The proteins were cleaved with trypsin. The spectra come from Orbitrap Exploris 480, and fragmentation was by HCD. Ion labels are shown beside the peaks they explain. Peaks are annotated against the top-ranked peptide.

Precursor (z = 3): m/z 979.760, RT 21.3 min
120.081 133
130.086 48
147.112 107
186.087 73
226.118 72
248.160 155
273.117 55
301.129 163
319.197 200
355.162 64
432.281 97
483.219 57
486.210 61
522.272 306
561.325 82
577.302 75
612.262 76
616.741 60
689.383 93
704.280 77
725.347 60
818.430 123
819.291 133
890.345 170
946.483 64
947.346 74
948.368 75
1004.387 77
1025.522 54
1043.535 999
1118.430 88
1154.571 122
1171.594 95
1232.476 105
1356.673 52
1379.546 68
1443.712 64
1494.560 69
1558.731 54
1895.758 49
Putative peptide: unidentified